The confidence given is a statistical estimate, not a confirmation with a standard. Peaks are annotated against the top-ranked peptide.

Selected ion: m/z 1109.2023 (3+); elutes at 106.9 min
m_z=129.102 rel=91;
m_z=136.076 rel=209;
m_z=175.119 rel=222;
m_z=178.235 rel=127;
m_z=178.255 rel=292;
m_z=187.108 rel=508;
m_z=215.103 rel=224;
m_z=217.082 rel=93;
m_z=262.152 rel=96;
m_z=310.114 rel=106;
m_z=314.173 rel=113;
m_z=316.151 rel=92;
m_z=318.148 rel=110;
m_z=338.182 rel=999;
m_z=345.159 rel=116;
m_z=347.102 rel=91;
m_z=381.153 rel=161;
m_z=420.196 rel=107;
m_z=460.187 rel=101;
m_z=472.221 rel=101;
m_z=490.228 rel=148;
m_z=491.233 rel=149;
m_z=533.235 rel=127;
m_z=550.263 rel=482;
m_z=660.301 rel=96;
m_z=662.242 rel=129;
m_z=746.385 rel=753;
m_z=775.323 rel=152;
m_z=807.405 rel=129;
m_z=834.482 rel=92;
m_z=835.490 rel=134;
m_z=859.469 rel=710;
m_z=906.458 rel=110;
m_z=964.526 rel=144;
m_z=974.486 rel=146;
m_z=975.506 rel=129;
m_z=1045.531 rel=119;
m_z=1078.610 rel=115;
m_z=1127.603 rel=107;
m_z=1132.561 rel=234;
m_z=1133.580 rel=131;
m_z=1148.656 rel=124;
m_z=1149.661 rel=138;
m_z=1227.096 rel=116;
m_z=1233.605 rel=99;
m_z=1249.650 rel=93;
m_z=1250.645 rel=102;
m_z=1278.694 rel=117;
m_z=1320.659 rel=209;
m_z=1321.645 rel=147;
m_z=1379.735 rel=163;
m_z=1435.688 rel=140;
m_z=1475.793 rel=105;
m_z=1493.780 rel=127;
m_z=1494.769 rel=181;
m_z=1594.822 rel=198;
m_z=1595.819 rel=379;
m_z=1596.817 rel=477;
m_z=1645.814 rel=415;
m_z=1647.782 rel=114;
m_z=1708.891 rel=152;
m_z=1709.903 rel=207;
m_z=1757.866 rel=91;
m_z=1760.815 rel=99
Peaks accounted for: {"175.119": "y1", "338.182": "y2", "550.263": "y4", "746.385": "y6", "859.469": "y7", "974.486": "y8", "1045.531": "y9", "1132.561": "y10", "1233.605": "y11", "1320.659": "y12", "1435.688": "y13", "1645.814": "y15", "1760.815": "y16", "215.103": "b2", "316.151": "b3", "662.242": "b6", "775.323": "b7", "533.235": "y4-NH3", "187.108": "a2", "217.082": "internal TD", "310.114": "internal GHD", "314.173": "internal LEA", "345.159": "internal C(cam)AL", "347.102": "internal DC(cam)A", "381.153": "internal AGHD", "460.187": "internal DC(cam)AL", "136.076": "Y immonium"}
Plausible peptides:
* DVTDC(cam)ALVLEAIAGHDPLDSTSADLPVPDYR [0.99]
Modified residues: carbamidomethylation on C5
Chemical formula: C143H225N37O52S
Backbone bonds with an ion: 17 of 30
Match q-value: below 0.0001
Source protein: Glutamyl-tRNA(Gln) amidotransferase subunit A (gatA, Q2RGY4)
Species: Moorella thermoacetica
Order not shown by the fragments: D1-V2, D4-A6, V8-H15, P17-L18, P26-V27, P28-D29

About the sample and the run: The sample derives from Moorella thermoacetica ATCC 39073. Sample details: strain: ATCC 39073. The protein sample was treated with trypsin for digestion. Mass spectrometer Orbitrap Fusion Lumos, fragmentation HCD.